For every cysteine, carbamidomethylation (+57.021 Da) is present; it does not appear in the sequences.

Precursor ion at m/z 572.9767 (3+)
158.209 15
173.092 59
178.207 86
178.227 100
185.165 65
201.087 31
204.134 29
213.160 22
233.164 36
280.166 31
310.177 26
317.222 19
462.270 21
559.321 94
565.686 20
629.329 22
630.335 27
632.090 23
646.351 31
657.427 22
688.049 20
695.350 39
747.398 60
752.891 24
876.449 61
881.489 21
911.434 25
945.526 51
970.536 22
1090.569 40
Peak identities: a2 at 185.165; b2 at 213.160; y5++ at 280.166; b3-H2O at 310.177; y4 at 462.270; y5 at 559.321; y6-NH3 at 629.329; y6 at 646.351; y7 at 747.398; y13++ at 752.891; y8 at 876.449; b8 at 970.536; y10 at 1090.569
Hits:
  VLDGK(+114.04)TIETSPSLSR, probability 99%
Mods: a diglycine remnant of ubiquitin on K5
Elemental formula: C72H125N21O27
Theoretical neutral mass: 1715.9054 Da
Mass error: +1.7 ppm
Share of listed intensity explained: 46%
Bonds covered: 7 of 14
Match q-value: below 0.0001
From protein: Fanconi anemia group I protein (FANCI, Q9NVI1)
Species: Homo sapiens
Order not shown by the fragments: V1-L2, D3-K5, T6-I7, S12-R15

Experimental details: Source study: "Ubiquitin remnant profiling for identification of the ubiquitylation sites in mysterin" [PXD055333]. Sampled organism(s): Homo sapiens. The sample: strain: HEK293T; material: cells; genotype: mysterin wild type overexpression; extract: K-ε-GG ubiquitin remnant peptide enrichment. Protein digestion was performed with trypsin. Spectra from Orbitrap Fusion Lumos, fragmentation method HCD.